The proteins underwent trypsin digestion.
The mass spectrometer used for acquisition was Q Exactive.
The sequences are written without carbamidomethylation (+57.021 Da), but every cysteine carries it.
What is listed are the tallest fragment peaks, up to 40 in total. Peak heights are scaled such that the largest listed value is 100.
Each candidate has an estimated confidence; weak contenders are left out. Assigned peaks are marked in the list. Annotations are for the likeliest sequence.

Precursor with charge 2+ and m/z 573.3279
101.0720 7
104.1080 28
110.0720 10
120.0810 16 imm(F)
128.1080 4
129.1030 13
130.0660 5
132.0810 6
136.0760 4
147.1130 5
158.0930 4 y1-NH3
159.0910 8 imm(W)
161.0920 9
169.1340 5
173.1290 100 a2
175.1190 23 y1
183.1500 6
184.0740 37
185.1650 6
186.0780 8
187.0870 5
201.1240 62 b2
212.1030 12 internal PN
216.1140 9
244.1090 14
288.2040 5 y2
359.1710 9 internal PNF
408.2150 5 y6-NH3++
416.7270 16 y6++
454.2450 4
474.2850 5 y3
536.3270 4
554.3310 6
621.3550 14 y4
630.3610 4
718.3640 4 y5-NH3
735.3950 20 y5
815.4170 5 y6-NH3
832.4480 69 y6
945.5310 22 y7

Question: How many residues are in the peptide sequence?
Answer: 9 residues long.

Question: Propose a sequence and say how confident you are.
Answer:
#1 TVLPNFWLR	0.99

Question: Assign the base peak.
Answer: What appears at m/z 173.1290 is a2, namely the first 2 residues (TV), charge 1+, minus CO.

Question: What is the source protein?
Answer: Trimethyllysine dioxygenase (cbs-1, Q96UB1), residues 79 to 87.

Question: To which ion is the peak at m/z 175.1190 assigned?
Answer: Ion y1 is the peak at m/z 175.1190: the last residue (R), charge 1+.

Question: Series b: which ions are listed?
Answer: b2.